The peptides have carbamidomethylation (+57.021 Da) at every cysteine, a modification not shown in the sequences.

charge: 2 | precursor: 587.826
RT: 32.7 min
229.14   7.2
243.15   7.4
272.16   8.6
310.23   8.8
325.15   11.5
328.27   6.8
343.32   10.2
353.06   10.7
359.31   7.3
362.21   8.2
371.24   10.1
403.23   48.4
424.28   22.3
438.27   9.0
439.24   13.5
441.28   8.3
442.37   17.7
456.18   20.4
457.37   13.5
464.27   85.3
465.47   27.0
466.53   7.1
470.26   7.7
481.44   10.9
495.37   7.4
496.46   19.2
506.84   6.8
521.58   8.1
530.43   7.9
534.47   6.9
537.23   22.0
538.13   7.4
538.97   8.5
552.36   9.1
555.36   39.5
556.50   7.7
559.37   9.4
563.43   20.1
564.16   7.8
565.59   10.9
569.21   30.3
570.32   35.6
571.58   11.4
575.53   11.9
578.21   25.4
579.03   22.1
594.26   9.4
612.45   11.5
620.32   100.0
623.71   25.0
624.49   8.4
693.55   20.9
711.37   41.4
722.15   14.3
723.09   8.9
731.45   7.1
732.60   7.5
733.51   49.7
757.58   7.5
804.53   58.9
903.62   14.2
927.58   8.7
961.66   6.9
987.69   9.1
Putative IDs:
  EAAVALGVPYGK	0.99
Formula: C54H87N13O16
Share of listed intensity explained: 52%
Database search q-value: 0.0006
Taxon: Bacillus subtilis
Residues whose order the peaks leave open: E1-A3, P9-K12
Ions assigned: 272.16 -> b3 | 343.32 -> a4 | 371.24 -> b4 | 403.23 -> y8^2 | 424.28 -> b5-H2O | 442.37 -> b5 | 464.27 -> y4 | 465.47 -> y4 13C | 555.36 -> b6 | 556.50 -> b6 13C | 563.43 -> y5 | 612.45 -> b7 | 620.32 -> y6 | 693.55 -> b8-H2O | 711.37 -> b8 | 733.51 -> y7 | 804.53 -> y8 | 903.62 -> y9

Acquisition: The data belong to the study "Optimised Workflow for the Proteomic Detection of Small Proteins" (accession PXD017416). Derived from Bacillus subtilis subsp. subtilis str. 168. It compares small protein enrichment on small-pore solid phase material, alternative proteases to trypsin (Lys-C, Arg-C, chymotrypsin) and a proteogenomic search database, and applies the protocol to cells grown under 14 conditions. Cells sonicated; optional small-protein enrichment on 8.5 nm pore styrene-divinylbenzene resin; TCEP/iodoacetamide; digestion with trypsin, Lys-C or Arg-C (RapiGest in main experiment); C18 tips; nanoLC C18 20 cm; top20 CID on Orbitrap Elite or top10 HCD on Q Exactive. Conditions of this sample: strain: 168 trp+; material: cells (intracellular proteins); extract: Lys-C digest; method: LTQ Orbitrap Elite, CID. Protease for the digest: trypsin. Fragment ions were generated by CID. Low-resolution MS/MS; allow 0.5 m/z on fragment masses.